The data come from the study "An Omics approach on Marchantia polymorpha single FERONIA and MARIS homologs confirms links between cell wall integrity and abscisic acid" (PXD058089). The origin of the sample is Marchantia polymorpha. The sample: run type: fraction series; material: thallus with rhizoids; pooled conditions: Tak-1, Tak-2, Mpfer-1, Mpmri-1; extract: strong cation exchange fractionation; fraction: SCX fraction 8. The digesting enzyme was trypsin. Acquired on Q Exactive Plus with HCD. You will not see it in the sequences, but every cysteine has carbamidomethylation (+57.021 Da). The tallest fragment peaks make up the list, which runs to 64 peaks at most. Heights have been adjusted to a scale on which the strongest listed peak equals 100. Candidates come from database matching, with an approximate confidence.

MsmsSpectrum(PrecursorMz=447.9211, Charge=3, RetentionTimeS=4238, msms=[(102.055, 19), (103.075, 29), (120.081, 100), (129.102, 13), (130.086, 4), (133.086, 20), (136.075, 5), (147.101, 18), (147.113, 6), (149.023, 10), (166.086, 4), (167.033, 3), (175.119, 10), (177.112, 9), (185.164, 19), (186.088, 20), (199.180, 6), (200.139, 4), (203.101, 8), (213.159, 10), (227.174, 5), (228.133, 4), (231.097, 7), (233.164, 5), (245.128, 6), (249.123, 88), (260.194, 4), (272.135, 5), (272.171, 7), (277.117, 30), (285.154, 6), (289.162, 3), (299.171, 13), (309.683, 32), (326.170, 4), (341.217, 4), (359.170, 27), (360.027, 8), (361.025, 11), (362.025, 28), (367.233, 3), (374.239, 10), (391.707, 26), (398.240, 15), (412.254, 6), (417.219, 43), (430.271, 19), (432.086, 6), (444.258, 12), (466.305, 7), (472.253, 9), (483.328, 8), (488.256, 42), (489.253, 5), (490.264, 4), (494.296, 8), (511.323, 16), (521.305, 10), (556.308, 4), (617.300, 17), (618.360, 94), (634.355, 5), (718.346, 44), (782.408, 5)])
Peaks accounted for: y1 +R = 175.12 | y2 +N = 289.16 | y4 +GA = 417.22 | y5 +A = 488.26 | y6 +E = 617.30 | y7 +T = 718.35 | b2 +LV = 213.16 | b4 +AN = 398.24 | b5 +L = 511.32 | y2-NH3 = 272.14 | b5-NH3 = 494.30 | a2 = 185.16 | a5 = 483.33 | internal VAN = 285.15 | internal ANL = 299.17 | internal NLI = 341.22 | internal ANLI = 412.25 | immonium E = 102.06
Peptide: LVANLITEAGANR
Confidence: firm
Chemical formula: C57H100N18O19; Precursor mass error: +0.2 ppm; Neutral mass: 1340.741 Da; Stretches of unproven order: L1-V2, A3-N4, G10-A11